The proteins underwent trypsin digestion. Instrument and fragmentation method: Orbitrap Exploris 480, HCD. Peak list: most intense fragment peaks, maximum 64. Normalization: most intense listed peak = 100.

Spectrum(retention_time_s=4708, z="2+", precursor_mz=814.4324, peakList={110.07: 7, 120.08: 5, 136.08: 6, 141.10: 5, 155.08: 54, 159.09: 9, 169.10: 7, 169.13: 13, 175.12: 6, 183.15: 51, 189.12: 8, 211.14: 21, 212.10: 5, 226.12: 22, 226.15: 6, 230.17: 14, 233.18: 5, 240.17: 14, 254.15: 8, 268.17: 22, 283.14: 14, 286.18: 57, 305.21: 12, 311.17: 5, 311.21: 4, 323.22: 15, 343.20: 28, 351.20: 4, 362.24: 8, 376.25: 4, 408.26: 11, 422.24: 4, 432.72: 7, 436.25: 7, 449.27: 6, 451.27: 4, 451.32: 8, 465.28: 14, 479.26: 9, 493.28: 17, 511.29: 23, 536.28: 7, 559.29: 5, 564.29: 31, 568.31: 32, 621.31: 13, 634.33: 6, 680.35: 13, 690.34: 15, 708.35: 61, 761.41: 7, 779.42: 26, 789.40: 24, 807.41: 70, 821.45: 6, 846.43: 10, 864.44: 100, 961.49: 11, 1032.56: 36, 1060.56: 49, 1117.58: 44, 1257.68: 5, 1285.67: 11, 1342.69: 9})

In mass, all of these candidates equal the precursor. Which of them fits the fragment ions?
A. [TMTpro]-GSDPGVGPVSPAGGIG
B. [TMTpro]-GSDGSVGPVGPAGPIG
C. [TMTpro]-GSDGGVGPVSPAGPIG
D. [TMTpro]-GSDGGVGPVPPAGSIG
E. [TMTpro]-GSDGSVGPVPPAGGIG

Best fit: B
b and y ions matched in the spectrum: 4 for A, 18 for B, 11 for C, 5 for D and 12 for E.

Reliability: very high, 99%
Identified fragments: internal PA-CO (141.10) | internal GP (155.08) | internal PA (169.10) | internal PI-CO (183.15) | y2 (189.12) | internal PI (211.14) | internal GPA (226.12) | internal VGP (254.15) | y3-H2O (268.17) | internal GPAG (283.14) | y3 (286.18) | whole tag (305.21) | internal GPVG (311.17) | y4 (343.20) | internal PVGP (351.20) | b1 (362.24) | internal PVGPA (422.24) | internal PAGPI (436.25) | b2 (449.27) | internal PVGPAG (479.26) | y6 (511.29) | b3 (564.29) | y7 (568.31) | b4 (621.31) | a5 (680.35) | b5-H2O (690.34) | b5 (708.35) | a6 (779.42) | b6-H2O (789.40) | b6 (807.41) | y10 (821.45) | b7-H2O (846.43) | b7 (864.44) | b8 (961.49) | a9 (1032.56) | b9 (1060.56) | b10 (1117.58) | a12 (1257.68) | b12 (1285.67) | b13 (1342.69)